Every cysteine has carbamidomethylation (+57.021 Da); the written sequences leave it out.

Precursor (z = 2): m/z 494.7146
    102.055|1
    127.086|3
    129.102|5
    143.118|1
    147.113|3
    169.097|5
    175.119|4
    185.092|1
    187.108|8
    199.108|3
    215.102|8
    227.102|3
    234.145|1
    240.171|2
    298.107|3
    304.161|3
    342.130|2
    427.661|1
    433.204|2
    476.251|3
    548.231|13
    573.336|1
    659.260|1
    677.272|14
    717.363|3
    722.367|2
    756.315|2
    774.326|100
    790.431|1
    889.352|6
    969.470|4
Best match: VDPEDEER 99%
PTMs: none
Molecular formula: C39H61N11O19
Share of listed intensity explained: 81%
Assignments:
102.055 → E immonium
175.119 → y1+
187.108 → a2+
199.108 → int(PE-CO)
215.102 → b2+
227.102 → int(PE)
304.161 → y2+
342.130 → int(DPE)
433.204 → y3+
548.231 → y4+
659.260 → y5-H2O+
677.272 → y5+
756.315 → y6-H2O+
774.326 → y6+
889.352 → y7+

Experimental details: Source organism: Nicotiana benthamiana. Sample details: material: leaf nuclear fractions and isolated Cajal bodies; extract: fluorescence-activated sorted nuclei and particles, crosslink reversed; method: label-free, Orbitrap Exploris 480, top20 HCD; pooled peak list. Peptides were produced with trypsin as the protease. Processing: isotope clusters collapsed and converted to charge 1; other peaks left as measured.